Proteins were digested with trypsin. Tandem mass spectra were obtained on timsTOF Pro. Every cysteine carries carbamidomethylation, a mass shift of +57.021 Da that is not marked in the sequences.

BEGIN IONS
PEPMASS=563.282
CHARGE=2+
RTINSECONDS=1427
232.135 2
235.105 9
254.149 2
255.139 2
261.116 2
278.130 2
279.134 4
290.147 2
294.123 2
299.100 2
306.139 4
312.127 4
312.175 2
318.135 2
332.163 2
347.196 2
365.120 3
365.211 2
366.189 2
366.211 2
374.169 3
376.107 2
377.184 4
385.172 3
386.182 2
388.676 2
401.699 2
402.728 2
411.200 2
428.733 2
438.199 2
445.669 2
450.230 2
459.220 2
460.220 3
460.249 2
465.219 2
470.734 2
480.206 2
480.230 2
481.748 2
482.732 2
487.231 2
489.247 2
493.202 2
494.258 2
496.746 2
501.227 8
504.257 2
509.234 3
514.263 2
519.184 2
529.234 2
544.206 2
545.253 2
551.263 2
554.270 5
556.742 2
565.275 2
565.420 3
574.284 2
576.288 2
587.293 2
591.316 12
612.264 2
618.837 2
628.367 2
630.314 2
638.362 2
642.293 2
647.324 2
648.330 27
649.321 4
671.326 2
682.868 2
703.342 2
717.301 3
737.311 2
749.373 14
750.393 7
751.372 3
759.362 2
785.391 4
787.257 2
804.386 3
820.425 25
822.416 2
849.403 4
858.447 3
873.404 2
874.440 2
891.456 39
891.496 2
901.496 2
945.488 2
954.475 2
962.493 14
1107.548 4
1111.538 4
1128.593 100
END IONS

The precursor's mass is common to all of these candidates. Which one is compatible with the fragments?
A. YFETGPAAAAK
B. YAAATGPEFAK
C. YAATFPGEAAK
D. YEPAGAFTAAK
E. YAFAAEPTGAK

The answer is YAAATGPEFAK, option B. Per candidate, the matched b and y ions number 2 for A, 11 for B, 7 for C, 2 for D and 4 for E.

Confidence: 99%
Peak identities: 365.211 y3 | 494.258 y4 | 591.316 y5 | 648.330 y6 | 749.373 y7 | 820.425 y8 | 891.456 y9 | 962.493 y10 | 481.748 y10(2+) | 235.105 b2 | 306.139 b3 | 377.184 b4 | 574.284 y5-17 | 630.314 y6-18 | 366.189 y7-18(2+) | 401.699 y8-18(2+) | 874.440 y9-17 | 460.220 b5-18 | 554.270 parent-18(2+) | 374.169 int. PEF | 385.172 int. TGPE